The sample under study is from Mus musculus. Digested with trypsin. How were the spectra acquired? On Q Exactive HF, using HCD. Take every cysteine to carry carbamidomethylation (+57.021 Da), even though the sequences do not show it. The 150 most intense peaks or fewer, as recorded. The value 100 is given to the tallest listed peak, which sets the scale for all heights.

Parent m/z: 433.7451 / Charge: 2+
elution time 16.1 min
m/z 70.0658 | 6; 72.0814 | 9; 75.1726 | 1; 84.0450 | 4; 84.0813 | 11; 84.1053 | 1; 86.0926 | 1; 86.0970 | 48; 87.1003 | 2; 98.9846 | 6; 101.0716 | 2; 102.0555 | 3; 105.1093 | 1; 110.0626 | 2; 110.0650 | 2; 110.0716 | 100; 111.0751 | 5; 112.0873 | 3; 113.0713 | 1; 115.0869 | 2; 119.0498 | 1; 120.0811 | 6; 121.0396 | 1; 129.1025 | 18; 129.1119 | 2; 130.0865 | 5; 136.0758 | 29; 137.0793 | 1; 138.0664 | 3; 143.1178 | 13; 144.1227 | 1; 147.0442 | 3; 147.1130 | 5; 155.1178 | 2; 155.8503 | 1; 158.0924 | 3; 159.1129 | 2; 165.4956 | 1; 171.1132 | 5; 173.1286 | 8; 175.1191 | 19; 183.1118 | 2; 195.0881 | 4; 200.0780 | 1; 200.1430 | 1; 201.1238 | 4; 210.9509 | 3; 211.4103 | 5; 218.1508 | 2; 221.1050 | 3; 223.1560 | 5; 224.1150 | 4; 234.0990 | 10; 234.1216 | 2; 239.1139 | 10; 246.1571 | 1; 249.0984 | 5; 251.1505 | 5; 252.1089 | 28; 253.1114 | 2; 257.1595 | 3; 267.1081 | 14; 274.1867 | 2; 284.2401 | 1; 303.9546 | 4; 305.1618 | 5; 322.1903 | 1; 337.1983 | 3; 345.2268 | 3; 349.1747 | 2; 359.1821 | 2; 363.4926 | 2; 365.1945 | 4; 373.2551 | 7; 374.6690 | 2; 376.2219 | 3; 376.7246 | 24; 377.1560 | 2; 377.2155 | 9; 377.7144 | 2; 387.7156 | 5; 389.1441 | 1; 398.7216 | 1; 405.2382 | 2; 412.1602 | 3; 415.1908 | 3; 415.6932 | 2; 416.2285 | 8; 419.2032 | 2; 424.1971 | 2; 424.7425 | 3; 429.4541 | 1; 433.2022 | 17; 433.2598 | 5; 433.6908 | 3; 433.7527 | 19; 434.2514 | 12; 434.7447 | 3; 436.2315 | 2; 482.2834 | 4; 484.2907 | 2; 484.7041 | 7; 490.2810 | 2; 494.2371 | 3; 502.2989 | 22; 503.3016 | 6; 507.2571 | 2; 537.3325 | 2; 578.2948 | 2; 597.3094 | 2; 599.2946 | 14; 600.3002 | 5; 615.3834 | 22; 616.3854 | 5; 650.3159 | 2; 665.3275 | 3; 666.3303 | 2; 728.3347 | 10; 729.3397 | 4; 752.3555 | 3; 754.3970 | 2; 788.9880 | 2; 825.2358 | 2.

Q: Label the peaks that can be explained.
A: y1+ at 175.1191 | y2+ at 274.1867 | y3+ at 373.2551 | y4+ at 502.2989 | y5+ at 615.3834 | y6++ at 376.7246 | y7++ at 405.2382 | b3+ at 252.1089 | b4+ at 365.1945 | b5+ at 494.2371 | y1-NH3+ at 158.0924 | y2-NH3+ at 257.1595 | y4-H2O+ at 484.2907 | b3-H2O+ at 234.0990 | a3+ at 224.1150 | a4+ at 337.1983 | p-H2O++ at 424.7425 | GH internal at 195.0881 | HL-CO internal at 223.1560 | HL internal at 251.1505 | V immonium at 72.0814 | E-H2O immonium at 84.0450 | L/I immonium at 86.0970 | E immonium at 102.0555 | H immonium at 110.0716 | R-NH3 immonium at 112.0873 | R immonium at 129.1119 | L/I immonium isotope at 87.1003 | H immonium isotope at 111.0751 | b3+ isotope at 253.1114 | y4+ isotope at 503.3016 | y5+ isotope at 616.3854

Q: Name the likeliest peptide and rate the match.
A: GGHLEVVR, probability 0.99
Another precursor seems to contribute: LSSAMSAAK, charge 2, m/z 433.23; its peaks: y1+ at 147.1130 | b2+ at 201.1238 | y2+ at 218.1508 | y4+ at 376.2219 | y5+ at 507.2571 | y6+ at 578.2948 | y7+ at 665.3275